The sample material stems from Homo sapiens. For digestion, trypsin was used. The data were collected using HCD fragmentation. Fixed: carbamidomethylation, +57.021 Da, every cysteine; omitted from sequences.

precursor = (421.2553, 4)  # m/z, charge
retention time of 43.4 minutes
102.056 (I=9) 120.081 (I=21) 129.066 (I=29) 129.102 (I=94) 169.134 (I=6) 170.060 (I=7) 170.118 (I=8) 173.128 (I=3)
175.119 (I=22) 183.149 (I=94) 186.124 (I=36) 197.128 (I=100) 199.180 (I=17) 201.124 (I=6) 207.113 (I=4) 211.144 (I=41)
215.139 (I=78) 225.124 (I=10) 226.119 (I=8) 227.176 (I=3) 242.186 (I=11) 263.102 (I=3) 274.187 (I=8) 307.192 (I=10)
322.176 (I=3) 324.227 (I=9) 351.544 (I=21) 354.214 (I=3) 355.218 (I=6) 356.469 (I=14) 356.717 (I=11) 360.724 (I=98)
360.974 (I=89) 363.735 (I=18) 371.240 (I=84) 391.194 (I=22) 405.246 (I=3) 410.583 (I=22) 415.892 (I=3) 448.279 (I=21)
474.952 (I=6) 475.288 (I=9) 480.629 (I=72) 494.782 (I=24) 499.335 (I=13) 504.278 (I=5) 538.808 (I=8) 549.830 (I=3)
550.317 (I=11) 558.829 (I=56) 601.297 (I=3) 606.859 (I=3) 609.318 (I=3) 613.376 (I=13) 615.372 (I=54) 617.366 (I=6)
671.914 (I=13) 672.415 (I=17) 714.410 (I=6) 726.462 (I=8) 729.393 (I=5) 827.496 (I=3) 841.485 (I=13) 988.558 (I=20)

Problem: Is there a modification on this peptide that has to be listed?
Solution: None to report.

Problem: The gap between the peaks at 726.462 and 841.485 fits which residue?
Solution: Difference 115.023, in line with aspartate (D) (residue mass 115.027).

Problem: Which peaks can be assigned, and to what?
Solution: 175.119 -> y1 +R, 274.187 -> y2 +V, 371.240 -> y3 +P, 186.124 -> y3++, 499.335 -> y4 +K, 613.376 -> y5 +N, 307.192 -> y5++, 726.462 -> y6 +L, 363.735 -> y6++, 841.485 -> y7 +D, 988.558 -> y8 +F, 494.782 -> y8++, 558.829 -> y9++ +K, 615.372 -> y10++ +I, 410.583 -> y10+++, 671.914 -> y11++ +I, 448.279 -> y11+++, 480.629 -> y12+++ +P, 360.724 -> y12++++, 354.214 -> y3-NH3, 355.218 -> y6-NH3++, 550.317 -> y9-NH3++, 606.859 -> y10-NH3++, 225.124 -> b2-H2O, 322.176 -> b3-H2O, 102.056 -> a1, 215.139 -> a2, 169.134 -> int(PV-CO), 183.149 -> int(IP-CO), 197.128 -> int(PV), 199.180 -> int(II-CO), 211.144 -> int(IP), 227.176 -> int(II), 242.186 -> int(IK), 263.102 -> int(FD), 324.227 -> int(IPI), 504.278 -> int(IKFD), 120.081 -> immonium F, 360.974 -> y12++++ 13C, 672.415 -> y11++ 13C

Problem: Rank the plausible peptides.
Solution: EIPIIKFDLNKPVR
Est. probability: 0.99